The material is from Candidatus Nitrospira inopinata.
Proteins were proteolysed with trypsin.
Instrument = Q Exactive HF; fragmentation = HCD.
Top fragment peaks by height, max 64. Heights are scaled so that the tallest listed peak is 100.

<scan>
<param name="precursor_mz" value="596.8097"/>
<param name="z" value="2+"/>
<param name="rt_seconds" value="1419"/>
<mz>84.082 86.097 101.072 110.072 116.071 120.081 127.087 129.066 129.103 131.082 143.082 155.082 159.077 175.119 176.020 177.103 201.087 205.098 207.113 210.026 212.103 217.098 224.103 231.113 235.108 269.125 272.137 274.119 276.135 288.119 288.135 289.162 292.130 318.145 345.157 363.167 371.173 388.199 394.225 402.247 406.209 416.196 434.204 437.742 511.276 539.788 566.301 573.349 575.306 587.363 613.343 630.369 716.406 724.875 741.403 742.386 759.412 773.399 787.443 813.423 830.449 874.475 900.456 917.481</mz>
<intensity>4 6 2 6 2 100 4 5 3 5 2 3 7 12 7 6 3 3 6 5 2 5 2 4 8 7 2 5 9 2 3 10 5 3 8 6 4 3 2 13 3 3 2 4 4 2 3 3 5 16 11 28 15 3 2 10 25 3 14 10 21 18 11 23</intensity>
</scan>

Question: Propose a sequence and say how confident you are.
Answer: AGFSAEGK[Carbamyl]LNR
Reliability: probable, 90%
Not ruled out: none

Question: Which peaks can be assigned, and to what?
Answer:
- imm(L/I), 86.097
- a2, 101.072
- imm(F), 120.081
- b2, 129.066
- int SA-28, 131.082
- int SA, 159.077
- y1, 175.119
- int GF-28, 177.103
- int AE, 201.087
- int GF, 205.098
- int FS-28, 207.113
- int FS-18, 217.098
- int FS, 235.108
- y2-17, 272.137
- int GFS-18, 274.119
- b3, 276.135
- int SAE, 288.119
- y2, 289.162
- int GFS, 292.130
- b4-18, 345.157
- b4, 363.167
- y3, 402.247
- a5, 406.209
- b5-18, 416.196
- b5, 434.204
- y4, 573.349
- y5-17, 613.343
- y5, 630.369
- y6-18, 741.403
- y6-17, 742.386
- y6, 759.412
- y7-17, 813.423
- y7, 830.449
- y8-17, 900.456
- y8, 917.481

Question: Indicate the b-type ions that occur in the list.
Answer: b2, b3, b4 and b5.

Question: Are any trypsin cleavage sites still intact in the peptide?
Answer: None present.